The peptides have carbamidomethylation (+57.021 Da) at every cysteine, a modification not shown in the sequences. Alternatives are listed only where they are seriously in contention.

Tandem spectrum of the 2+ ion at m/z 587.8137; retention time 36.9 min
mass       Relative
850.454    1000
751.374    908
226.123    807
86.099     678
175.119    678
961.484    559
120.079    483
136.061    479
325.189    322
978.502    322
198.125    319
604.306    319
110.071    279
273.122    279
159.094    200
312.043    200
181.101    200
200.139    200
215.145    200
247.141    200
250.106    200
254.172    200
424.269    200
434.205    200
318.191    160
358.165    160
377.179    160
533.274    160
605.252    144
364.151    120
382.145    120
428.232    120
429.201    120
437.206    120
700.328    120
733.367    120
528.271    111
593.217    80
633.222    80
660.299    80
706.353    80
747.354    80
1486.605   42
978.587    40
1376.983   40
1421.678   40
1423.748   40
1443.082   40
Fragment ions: y1 +R 175.119 | y3 +SD 377.179 | y4 +G 434.205 | y5 +V 533.274 | y6 +A 604.306 | y7 +F 751.374 | y8 +V 850.454 | y9 +Q 978.502 | b3 +VPQ 325.189 | b4 +V 424.269 | y2-NH3 273.122 | y7-H2O 733.367 | y9-NH3 961.484 | int. PQ-CO 198.125 | int. PQ 226.123 | int. VF 247.141 | imm. F 120.079
Leading candidate: VPQVFAVGSDR
Conf.: secure
PTMs: none | Elemental formula: C52H83N15O16 | Calculated monoisotopic mass: 1173.6142 Da | Precursor mass error: -1.2 ppm | Cleavages seen: 8 of 10 | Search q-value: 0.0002 | Neutral mass: 1173.613 Da

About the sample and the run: Enzyme used for proteolysis: trypsin.